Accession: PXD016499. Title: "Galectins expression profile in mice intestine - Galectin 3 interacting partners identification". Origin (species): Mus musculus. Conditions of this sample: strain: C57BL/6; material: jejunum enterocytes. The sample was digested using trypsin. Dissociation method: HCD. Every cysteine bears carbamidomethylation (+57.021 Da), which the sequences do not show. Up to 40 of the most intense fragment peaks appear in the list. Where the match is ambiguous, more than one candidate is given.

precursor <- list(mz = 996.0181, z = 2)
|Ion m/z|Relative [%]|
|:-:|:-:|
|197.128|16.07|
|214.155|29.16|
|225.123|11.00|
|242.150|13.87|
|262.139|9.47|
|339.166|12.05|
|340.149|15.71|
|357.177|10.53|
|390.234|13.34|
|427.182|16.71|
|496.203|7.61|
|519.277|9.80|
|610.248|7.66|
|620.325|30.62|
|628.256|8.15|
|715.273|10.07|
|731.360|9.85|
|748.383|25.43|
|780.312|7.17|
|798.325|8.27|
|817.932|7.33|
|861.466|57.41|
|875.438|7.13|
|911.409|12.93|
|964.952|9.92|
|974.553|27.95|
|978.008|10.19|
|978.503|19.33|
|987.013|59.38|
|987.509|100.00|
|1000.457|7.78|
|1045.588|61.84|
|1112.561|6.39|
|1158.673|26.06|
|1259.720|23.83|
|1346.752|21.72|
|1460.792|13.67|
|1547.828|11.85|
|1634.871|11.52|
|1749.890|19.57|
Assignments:
y2	262.139
y3	390.234
y4	519.277
y5	620.325
y6	748.383
y7	861.466
y8	974.553
y9	1045.588
y10	1158.673
y11	1259.720
y12	1346.752
y13	1460.792
y14	1547.828
y15	1634.871
y15(2+)	817.932
y16	1749.890
y16(2+)	875.438
b2	242.150
b3	357.177
y6-NH3	731.360
b2-NH3	225.123
b3-H2O	339.166
b3-NH3	340.149
b4-NH3	427.182
b6-NH3	628.256
b10-NH3	1000.457
b11-H2O	1112.561
a2	214.155
precursor-H2O(2+)	987.013
precursor-NH3(2+)	987.509
Peptide matches:
  QLDSSNSTIAILQTEKDK (near certain)
Calculated mass: 1990.0219 Da; Explained intensity: 86%; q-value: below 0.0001